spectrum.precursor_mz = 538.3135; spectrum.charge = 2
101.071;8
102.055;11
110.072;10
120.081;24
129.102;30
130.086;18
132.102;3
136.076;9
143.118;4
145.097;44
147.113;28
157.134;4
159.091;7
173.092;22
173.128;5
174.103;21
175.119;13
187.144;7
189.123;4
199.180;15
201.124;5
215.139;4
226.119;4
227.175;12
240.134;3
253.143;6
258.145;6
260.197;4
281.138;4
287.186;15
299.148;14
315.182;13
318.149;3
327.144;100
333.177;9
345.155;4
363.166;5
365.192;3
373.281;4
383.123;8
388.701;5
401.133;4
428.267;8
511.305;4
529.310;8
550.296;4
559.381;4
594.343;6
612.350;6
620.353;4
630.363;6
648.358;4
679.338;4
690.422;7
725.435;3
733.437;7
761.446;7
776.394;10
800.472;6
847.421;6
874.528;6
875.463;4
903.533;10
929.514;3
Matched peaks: {"Imm-F": 120.08, "y1": 175.12, "Imm-Q": 101.07, "precursor-H2O++": 529.31, "y6": 733.44, "y5": 620.35, "b3-H2O": 226.12}
Putative IDs: {"AATVIQAVFR": "about even, 60%"}

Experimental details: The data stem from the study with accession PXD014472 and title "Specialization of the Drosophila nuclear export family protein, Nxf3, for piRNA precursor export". Sample source (organism): Drosophila melanogaster. Experimental condition: strain: w1118; material: ovary; genotype: wild type (control); time: 3-5 days old; treatment: Nxf3 immunoprecipitation; extract: anti-Nxf3 immunoprecipitate, on-bead trypsin digest. Peptides were generated by digestion with trypsin. The peptide ions were fragmented by HCD; the mass spectrometer was Q Exactive HF.